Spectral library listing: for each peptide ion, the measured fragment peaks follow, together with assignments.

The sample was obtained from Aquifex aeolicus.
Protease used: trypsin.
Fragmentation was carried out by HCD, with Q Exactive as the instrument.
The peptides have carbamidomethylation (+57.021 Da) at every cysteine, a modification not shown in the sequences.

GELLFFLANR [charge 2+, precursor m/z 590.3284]
• mass:159.076 intensity:80 ann:a2+
• mass:171.112 intensity:47
• mass:173.128 intensity:66
• mass:175.119 intensity:159 ann:y1+
• mass:177.102 intensity:57
• mass:183.149 intensity:82
• mass:185.092 intensity:65
• mass:187.071 intensity:353 ann:b2+
• mass:197.129 intensity:45
• mass:199.180 intensity:187 ann:internal LL-CO
• mass:200.140 intensity:82
• mass:201.123 intensity:104
• mass:205.097 intensity:61
• mass:211.143 intensity:45
• mass:213.086 intensity:65
• mass:215.139 intensity:49 ann:internal EL-CO
• mass:227.175 intensity:119 ann:internal LL
• mass:233.164 intensity:58 ann:internal LF-CO
• mass:243.133 intensity:52 ann:internal EL
• mass:254.150 intensity:77
• mass:261.160 intensity:63 ann:internal LF
• mass:272.160 intensity:118 ann:a3+
• mass:282.108 intensity:55
• mass:289.160 intensity:45 ann:y2+
• mass:300.155 intensity:445 ann:b3+
• mass:360.198 intensity:126 ann:y3+
• mass:447.226 intensity:48
• mass:463.233 intensity:53
• mass:473.284 intensity:180 ann:y4+
• mass:477.292 intensity:62
• mass:575.315 intensity:78
• mass:603.342 intensity:65
• mass:620.352 intensity:585 ann:y5+
• mass:654.367 intensity:82
• mass:718.376 intensity:72
• mass:743.438 intensity:108
• mass:767.420 intensity:999 ann:y6+
• mass:880.504 intensity:379 ann:y7+
• mass:953.580 intensity:51
• mass:993.587 intensity:85 ann:y8+
Posterior probability: 99%

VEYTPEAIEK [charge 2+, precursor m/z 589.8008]
• mass:183.113 intensity:46
• mass:192.102 intensity:55
• mass:201.123 intensity:878 ann:a2+
• mass:215.139 intensity:29
• mass:227.102 intensity:67 ann:internal PE
• mass:229.118 intensity:785 ann:b2+
• mass:237.123 intensity:119 ann:internal YT-CO
• mass:247.108 intensity:38 ann:internal YT-H2O
• mass:258.145 intensity:56 ann:y2-H2O+
• mass:265.118 intensity:146 ann:internal YT
• mass:276.154 intensity:65 ann:y2+
• mass:293.113 intensity:24 ann:internal EY
• mass:298.140 intensity:193 ann:internal PEA
• mass:343.689 intensity:149 ann:y6++
• mass:376.151 intensity:38
• mass:383.229 intensity:71
• mass:389.240 intensity:85 ann:y3+
• mass:392.180 intensity:61 ann:b3+
• mass:394.213 intensity:33 ann:y7++
• mass:399.189 intensity:39 ann:internal TPEA
• mass:411.224 intensity:113 ann:internal PEAI
• mass:460.276 intensity:164 ann:y4+
• mass:466.741 intensity:46 ann:y8-H2O++
• mass:493.230 intensity:25 ann:b4+
• mass:512.272 intensity:57
• mass:522.255 intensity:38
• mass:540.266 intensity:102 ann:y9++
• mass:562.250 intensity:63
• mass:657.317 intensity:48
• mass:668.362 intensity:36 ann:y6-H2O+
• mass:675.330 intensity:59
• mass:686.372 intensity:999 ann:y6+
• mass:769.406 intensity:26 ann:y7-H2O+
• mass:786.369 intensity:39
• mass:787.419 intensity:338 ann:y7+
• mass:804.375 intensity:28
• mass:932.473 intensity:78 ann:y8-H2O+
• mass:950.483 intensity:737 ann:y8+
• mass:1061.517 intensity:60 ann:y9-H2O+
• mass:1079.523 intensity:173 ann:y9+
Posterior probability: 99%

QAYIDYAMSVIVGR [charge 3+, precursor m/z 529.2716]
• mass:158.092 intensity:76 ann:y1-NH3+
• mass:159.112 intensity:141 ann:internal SV-CO
• mass:169.134 intensity:93
• mass:175.119 intensity:291 ann:y1+
• mass:185.164 intensity:161 ann:internal VI-CO
• mass:187.108 intensity:90 ann:internal SV
• mass:187.144 intensity:698
• mass:197.129 intensity:81
• mass:200.103 intensity:101 ann:b2+
• mass:201.069 intensity:86
• mass:213.160 intensity:94 ann:internal VI
• mass:215.115 intensity:91 ann:y2-NH3+
• mass:215.139 intensity:264
• mass:217.136 intensity:75
• mass:228.134 intensity:78
• mass:232.140 intensity:185 ann:y2+
• mass:244.165 intensity:175
• mass:331.208 intensity:426 ann:y3+
• mass:346.140 intensity:94 ann:b3-NH3+
• mass:363.167 intensity:92 ann:b3+
• mass:392.181 intensity:101 ann:internal YID
• mass:429.755 intensity:112
• mass:444.293 intensity:999 ann:y4+
• mass:459.222 intensity:80 ann:b4-NH3+
• mass:543.359 intensity:441 ann:y5+
• mass:561.339 intensity:96
• mass:573.268 intensity:152 ann:b5-H2O+
• mass:574.260 intensity:141
• mass:582.340 intensity:146
• mass:591.278 intensity:188 ann:b5+
• mass:630.393 intensity:981 ann:y6+
• mass:711.380 intensity:249
• mass:712.393 intensity:79
• mass:736.334 intensity:120 ann:b6-H2O+
• mass:754.338 intensity:152 ann:b6+
• mass:761.436 intensity:508 ann:y7+
• mass:807.367 intensity:84 ann:b7-H2O+
• mass:825.385 intensity:174 ann:b7+
• mass:832.471 intensity:82 ann:y8+
• mass:842.421 intensity:552
Posterior probability: 99%

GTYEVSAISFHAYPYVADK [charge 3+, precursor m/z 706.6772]
• mass:159.077 intensity:230 ann:b2+
• mass:201.123 intensity:136 ann:internal IS
• mass:237.123 intensity:110 ann:internal TY-CO
• mass:240.134 intensity:137 ann:internal VSA-H2O
• mass:258.146 intensity:107 ann:internal VSA
• mass:262.140 intensity:364 ann:y2+
• mass:265.118 intensity:524 ann:internal TY
• mass:276.133 intensity:111
• mass:293.113 intensity:801 ann:internal YE
• mass:304.129 intensity:603 ann:b3-H2O+
• mass:322.139 intensity:119 ann:b3+
• mass:333.177 intensity:456 ann:y3+
• mass:369.177 intensity:132
• mass:372.166 intensity:101 ann:internal SFH
• mass:423.187 intensity:117 ann:a4+
• mass:432.245 intensity:189 ann:y4+
• mass:433.172 intensity:149 ann:b4-H2O+
• mass:451.181 intensity:220 ann:b4+
• mass:532.260 intensity:271 ann:y9++
• mass:643.322 intensity:105
• mass:649.314 intensity:307 ann:y11++
• mass:692.361 intensity:747 ann:y6+
• mass:714.360 intensity:148
• mass:741.375 intensity:254 ann:y13++
• mass:784.892 intensity:999 ann:y14++
• mass:834.425 intensity:743 ann:y15++
• mass:855.425 intensity:425 ann:y7+
• mass:862.470 intensity:185
• mass:877.419 intensity:184
• mass:889.943 intensity:132 ann:y16-H2O++
• mass:890.440 intensity:165 ann:y16-H2O++ 13C
• mass:898.945 intensity:349 ann:y16++
• mass:926.463 intensity:508 ann:y8+
• mass:976.487 intensity:136
• mass:980.477 intensity:137 ann:y17++
• mass:1063.521 intensity:488 ann:y9+
• mass:1105.527 intensity:121
• mass:1210.593 intensity:172 ann:y10+
• mass:1236.604 intensity:106
• mass:1297.624 intensity:387 ann:y11+
Posterior probability: 99%

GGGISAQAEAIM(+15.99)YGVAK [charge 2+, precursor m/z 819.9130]
• mass:201.123 intensity:257 ann:y2-NH3+
• mass:218.150 intensity:238 ann:y2+
• mass:234.145 intensity:194
• mass:245.095 intensity:321
• mass:257.160 intensity:999 ann:a4+
• mass:285.156 intensity:192 ann:b4+
• mass:312.129 intensity:378
• mass:319.163 intensity:213
• mass:344.194 intensity:253 ann:a5+
• mass:372.190 intensity:203 ann:b5+
• mass:374.241 intensity:249 ann:y4+
• mass:415.230 intensity:207 ann:a6+
• mass:443.224 intensity:204 ann:b6+
• mass:473.241 intensity:365
• mass:537.305 intensity:317 ann:y5+
• mass:548.268 intensity:247
• mass:573.286 intensity:207
• mass:684.343 intensity:497 ann:y6+
• mass:733.431 intensity:179 ann:y7-CH4SO+
• mass:786.893 intensity:255
• mass:787.386 intensity:431
• mass:797.427 intensity:294 ann:y7+
• mass:804.465 intensity:200 ann:y8-CH4SO+
• mass:868.464 intensity:484 ann:y8+
• mass:917.369 intensity:182
• mass:933.502 intensity:287 ann:y9-CH4SO+
• mass:973.500 intensity:219
• mass:997.512 intensity:562 ann:y9+
• mass:999.503 intensity:638
• mass:1004.541 intensity:487 ann:y10-CH4SO+
• mass:1029.524 intensity:409
• mass:1030.518 intensity:535
• mass:1068.539 intensity:986 ann:y10+
• mass:1141.554 intensity:200
• mass:1179.583 intensity:291 ann:y11-NH3+
• mass:1196.584 intensity:495 ann:y11+
• mass:1197.612 intensity:275
• mass:1267.628 intensity:571 ann:y12+
• mass:1290.671 intensity:368 ann:y13-CH4SO+
• mass:1354.673 intensity:606 ann:y13+
Posterior probability: 99%